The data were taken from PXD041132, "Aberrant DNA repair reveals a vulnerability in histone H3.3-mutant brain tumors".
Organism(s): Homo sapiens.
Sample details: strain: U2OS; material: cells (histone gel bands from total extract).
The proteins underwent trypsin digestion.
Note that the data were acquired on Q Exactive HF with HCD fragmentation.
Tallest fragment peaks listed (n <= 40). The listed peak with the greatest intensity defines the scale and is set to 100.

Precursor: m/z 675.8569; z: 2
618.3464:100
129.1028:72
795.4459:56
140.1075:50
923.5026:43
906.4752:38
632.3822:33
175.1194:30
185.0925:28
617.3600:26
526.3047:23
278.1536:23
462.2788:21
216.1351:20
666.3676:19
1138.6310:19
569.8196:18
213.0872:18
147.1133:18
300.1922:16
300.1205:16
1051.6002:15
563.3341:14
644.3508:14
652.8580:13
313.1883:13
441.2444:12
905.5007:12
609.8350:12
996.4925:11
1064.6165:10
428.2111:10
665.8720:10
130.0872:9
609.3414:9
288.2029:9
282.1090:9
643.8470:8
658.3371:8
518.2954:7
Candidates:
- DPSKQYGLK(prop)MK (90%)
Modifications: propionylation on K9 | Intensity explained: 72% | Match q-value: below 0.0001 | Order taken from the database: G7-L8
Labelled peaks: 147.1133 = y1; 278.1536 = y2; 462.2788 = y3; 632.3822 = y5; 795.4459 = y6; 923.5026 = y7; 1051.6002 = y8; 526.3047 = y8^2+; 1138.6310 = y9; 569.8196 = y9^2+; 618.3464 = y10^2+; 213.0872 = b2; 300.1205 = b3; 428.2111 = b4; 129.1028 = y1-H2O; 130.0872 = y1-NH3; 906.4752 = y7-NH3; 609.3414 = y10-H2O^2+; 609.8350 = y10-NH3^2+; 282.1090 = b3-H2O; 185.0925 = a2; 216.1351 = int(SK); 313.1883 = int(PSK); 441.2444 = int(PSKQ); 518.2954 = int(YGLK(prop))